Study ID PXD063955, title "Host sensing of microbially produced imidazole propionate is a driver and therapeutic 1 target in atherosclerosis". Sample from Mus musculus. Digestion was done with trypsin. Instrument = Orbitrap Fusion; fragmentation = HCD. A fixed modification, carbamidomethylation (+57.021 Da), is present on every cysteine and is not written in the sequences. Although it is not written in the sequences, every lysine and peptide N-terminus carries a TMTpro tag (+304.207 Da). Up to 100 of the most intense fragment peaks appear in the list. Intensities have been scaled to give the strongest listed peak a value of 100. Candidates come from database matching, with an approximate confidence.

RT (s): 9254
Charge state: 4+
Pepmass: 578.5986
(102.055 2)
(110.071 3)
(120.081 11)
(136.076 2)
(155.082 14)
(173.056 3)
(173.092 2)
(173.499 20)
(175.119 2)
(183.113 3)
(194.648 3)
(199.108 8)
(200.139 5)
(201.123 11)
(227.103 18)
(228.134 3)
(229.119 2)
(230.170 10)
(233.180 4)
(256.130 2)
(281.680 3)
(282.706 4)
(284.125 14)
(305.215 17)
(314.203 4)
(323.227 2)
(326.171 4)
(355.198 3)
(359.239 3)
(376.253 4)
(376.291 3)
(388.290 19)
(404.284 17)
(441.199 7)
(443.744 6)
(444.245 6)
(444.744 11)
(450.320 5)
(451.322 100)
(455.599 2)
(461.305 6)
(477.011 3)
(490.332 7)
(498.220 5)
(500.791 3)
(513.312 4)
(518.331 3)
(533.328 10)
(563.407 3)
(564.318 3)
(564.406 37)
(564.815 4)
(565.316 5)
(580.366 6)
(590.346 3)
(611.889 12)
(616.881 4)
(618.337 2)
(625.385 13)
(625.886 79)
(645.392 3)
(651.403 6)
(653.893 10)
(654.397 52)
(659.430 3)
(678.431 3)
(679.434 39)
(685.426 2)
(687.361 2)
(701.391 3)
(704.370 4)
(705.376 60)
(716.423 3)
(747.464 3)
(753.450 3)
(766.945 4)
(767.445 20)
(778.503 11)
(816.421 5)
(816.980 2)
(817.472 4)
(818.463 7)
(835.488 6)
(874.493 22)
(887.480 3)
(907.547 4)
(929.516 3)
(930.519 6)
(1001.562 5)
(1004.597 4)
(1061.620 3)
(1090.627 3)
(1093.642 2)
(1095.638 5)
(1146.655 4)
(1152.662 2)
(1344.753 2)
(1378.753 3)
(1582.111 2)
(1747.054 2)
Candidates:
  VEGDIKGPEVDIK 0.50
  VEGDLKGPEVDIK 0.50
The sequence fits with Ile and with Leu.
Measured neutral mass: 2310.365 Da
Assignments, assuming the first: immonium E = 102.06, int. GP = 155.08, int. GD = 173.06, int. PE-CO = 199.11, int. DI-CO = 201.12, int. PE = 227.10, int. DI = 229.12, y2^2+ = 282.71, int. GPE = 284.13, cleaved tag = 305.22, int. PEV = 326.17, a1 = 376.29, b1 = 404.28, int. PEVD = 441.20, y1 = 451.32, int. KG = 490.33, b2 = 533.33, y2 = 564.41, b3 = 590.35, b6-H2O^2+ = 616.88, b6^2+ = 625.89, b7-H2O^2+ = 645.39, b7^2+ = 654.40, y3 = 679.43, b4-H2O = 687.36, b4 = 705.38, y8^2+ = 747.46, b9^2+ = 767.45, y4 = 778.50, b10^2+ = 816.98, b5 = 818.46, b11^2+ = 874.49, y5 = 907.55, y6 = 1004.60, y7 = 1061.62